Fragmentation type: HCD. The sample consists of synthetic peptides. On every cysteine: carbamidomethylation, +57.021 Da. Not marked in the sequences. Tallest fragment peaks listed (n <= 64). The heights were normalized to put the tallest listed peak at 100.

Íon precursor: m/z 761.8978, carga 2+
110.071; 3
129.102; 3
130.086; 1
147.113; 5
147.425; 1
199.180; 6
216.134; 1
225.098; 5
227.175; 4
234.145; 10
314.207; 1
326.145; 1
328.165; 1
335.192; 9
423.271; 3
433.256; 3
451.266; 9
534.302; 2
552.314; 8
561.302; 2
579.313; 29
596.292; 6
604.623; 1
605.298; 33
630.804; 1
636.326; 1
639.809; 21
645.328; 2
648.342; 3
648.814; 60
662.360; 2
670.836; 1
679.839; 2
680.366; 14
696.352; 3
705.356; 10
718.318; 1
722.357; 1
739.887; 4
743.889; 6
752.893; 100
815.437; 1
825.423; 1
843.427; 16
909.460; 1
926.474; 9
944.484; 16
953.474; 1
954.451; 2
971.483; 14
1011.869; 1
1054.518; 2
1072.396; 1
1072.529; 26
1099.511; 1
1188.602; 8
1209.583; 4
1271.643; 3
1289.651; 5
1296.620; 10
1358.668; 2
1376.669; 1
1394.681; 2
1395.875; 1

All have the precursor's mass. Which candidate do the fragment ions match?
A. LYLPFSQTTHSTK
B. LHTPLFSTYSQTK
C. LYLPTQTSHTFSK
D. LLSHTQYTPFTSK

Answer: D, LLSHTQYTPFTSK. b and y ions matched in the spectrum: 5 for A, 3 for B, 6 for C and 21 for D.

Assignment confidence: 99%
Peak annotations:
- 110.071: imm(H)
- 129.102: y1-H2O
- 130.086: y1-NH3
- 147.113: y1
- 199.180: a2
- 216.134: y2-H2O
- 225.098: internal SH
- 227.175: b2
- 234.145: y2
- 314.207: b3
- 326.145: internal SHT
- 335.192: y3
- 423.271: a4
- 433.256: b4-H2O
- 451.266: b4
- 534.302: b5-H2O
- 552.314: b5
- 561.302: y5-H2O
- 579.313: y5
- 596.292: y10-H2O^2
- 605.298: y10^2
- 636.326: b11-H2O^2
- 639.809: y11-H2O^2
- 645.328: b11^2
- 648.814: y11^2
- 662.360: b6-H2O
- 679.839: b12-H2O^2
- 680.366: b6
- 696.352: y12-H2O^2
- 705.356: y12^2
- 752.893: precursor-H2O^2
- 815.437: a7
- 825.423: b7-H2O
- 843.427: b7
- 926.474: b8-H2O
- 944.484: b8
- 953.474: y8-H2O
- 954.451: y8-NH3
- 971.483: y8
- 1054.518: y9-H2O
- 1072.529: y9
- 1188.602: b10
- 1209.583: y10
- 1271.643: b11-H2O
- 1289.651: b11
- 1296.620: y11
- 1358.668: b12-H2O